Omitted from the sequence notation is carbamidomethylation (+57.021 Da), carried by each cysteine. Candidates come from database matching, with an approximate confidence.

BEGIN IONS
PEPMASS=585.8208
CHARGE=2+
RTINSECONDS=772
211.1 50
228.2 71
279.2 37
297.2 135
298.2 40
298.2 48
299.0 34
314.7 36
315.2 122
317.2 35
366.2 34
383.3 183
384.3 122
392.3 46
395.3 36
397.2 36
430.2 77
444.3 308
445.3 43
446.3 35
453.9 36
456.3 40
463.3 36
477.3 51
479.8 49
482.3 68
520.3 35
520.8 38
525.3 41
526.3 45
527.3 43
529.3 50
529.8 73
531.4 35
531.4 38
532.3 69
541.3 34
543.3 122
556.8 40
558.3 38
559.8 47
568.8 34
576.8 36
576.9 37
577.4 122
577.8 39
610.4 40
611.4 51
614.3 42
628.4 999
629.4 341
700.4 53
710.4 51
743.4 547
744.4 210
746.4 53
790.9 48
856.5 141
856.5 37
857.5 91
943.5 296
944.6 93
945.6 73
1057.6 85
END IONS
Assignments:
444.3 → y4
531.4 → y5 +S
628.4 → y6 +P
314.7 → y6 2+
743.4 → y7 +D
856.5 → y8 +L
943.5 → y9 +S
1057.6 → y10 +N
529.3 → y10 2+
228.2 → b2 +IN
315.2 → b3 +S
543.3 → b5 +LD
610.4 → y6-H2O
611.4 → y6-NH3
211.1 → b2-NH3
297.2 → b3-H2O
525.3 → b5-H2O
526.3 → b5-NH3
710.4 → b7-NH3
576.9 → precursor-H2O 2+
445.3 → y4 M+1
629.4 → y6 M+1
744.4 → y7 M+1
944.6 → y9 M+1
Proposed peptide: INSLDPSPISK
Match confidence: 99%
Mods: none; Theoretical neutral mass: 1169.6292 Da; Bond coverage: 7 of 10; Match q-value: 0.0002; Source protein: Vacuole transporter chaperone complex subunit 5 (VTC5, P38966); Protein positions: 436-446; Precursor neutral mass: 1169.627 Da; Peptide ends: one end was not made by the enzyme; Stretches of unproven order: P8-K11

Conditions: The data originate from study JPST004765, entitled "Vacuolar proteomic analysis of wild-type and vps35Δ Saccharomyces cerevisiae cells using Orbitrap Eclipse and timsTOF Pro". Species of origin: Saccharomyces cerevisiae. Recorded for this sample: strain: BY4741; material: isolated vacuoles; genotype: wild type; time: stationary phase. The protein sample was treated with trypsin for digestion. Fragment tolerance: 0.5 m/z.